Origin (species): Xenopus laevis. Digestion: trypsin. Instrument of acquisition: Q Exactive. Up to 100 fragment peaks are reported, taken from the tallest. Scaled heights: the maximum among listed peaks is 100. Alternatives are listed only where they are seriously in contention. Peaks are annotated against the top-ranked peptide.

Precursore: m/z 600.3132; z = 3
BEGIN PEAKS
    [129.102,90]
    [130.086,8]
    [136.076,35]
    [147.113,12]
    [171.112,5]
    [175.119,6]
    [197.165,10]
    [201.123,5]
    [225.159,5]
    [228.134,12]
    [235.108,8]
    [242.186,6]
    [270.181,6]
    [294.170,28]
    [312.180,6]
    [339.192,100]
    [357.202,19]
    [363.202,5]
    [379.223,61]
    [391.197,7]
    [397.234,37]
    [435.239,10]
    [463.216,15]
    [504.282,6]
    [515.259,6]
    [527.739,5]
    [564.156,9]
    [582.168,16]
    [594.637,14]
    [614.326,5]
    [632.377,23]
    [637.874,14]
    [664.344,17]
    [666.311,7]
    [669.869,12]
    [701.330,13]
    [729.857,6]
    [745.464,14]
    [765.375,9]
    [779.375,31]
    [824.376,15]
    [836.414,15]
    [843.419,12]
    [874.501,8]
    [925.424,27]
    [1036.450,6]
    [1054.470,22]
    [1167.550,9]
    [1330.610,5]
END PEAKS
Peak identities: 129.102 [y1-H2O] | 130.086 [y1-NH3] | 136.076 [imm(Y)] | 147.113 [y1] | 225.159 [b2-NH3] | 228.134 [int. GVA] | 242.186 [b2] | 270.181 [int. IGV] | 391.197 [int. GVAY] | 435.239 [y3] | 463.216 [y7++] | 527.739 [y8++] | 594.637 [prec-NH3+++] | 632.377 [b6] | 664.344 [y5] | 701.330 [y11++] | 745.464 [b7] | 779.375 [y13++] | 824.376 [y6] | 874.501 [b8] | 925.424 [y7] | 1036.450 [y8-H2O] | 1054.470 [y8] | 1167.550 [y9] | 1330.610 [y10]
Candidate: KIGVAYLETC[Carbamidomethyl]TQC[Carbamidomethyl]KK
Est. probability: 99%
Mods: carbamidomethylation on C10 and carbamidomethylation on C13
Chemical formula: C77H131N21O24S2
Calculated mass: 1797.9117 Da
Mass error: +3.4 ppm
Share of listed intensity explained: 50%
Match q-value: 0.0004
Measured neutral mass: 1797.918 Da
Stretches of unproven order: K1-I2, G3-V4, T11-Q12, C13-K14